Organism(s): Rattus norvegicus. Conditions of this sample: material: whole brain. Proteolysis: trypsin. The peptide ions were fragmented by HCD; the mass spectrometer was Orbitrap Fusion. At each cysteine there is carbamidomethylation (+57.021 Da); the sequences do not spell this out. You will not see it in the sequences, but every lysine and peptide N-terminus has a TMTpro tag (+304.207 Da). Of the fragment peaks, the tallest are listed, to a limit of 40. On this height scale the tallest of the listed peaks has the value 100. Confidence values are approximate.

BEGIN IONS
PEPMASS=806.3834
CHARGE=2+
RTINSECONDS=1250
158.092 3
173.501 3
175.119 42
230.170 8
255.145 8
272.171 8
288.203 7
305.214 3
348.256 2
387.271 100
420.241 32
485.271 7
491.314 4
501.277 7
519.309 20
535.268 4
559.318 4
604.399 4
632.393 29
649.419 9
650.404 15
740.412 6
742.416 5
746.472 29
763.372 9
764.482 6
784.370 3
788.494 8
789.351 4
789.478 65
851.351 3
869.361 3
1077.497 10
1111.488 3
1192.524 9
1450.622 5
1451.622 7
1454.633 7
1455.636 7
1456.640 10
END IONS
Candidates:
#1 DDCSSLEQTPR (prob. 99%)
Elemental formula: C58[13C]7H107N17[15N]2O26S | Precursor mass error: -0.5 ppm | Taxon: Rattus norvegicus | Observed mass: 1610.752 Da
Matched peaks: 158.09 (y1-NH3), 175.12 (y1), 255.15 (y2-NH3), 272.17 (y2), 305.21 (tag ion), 420.24 (b1), 501.28 (y4), 535.27 (b2), 851.35 (b5-H2O), 869.36 (b5), 1077.50 (y9), 1111.49 (b7), 1192.52 (y10)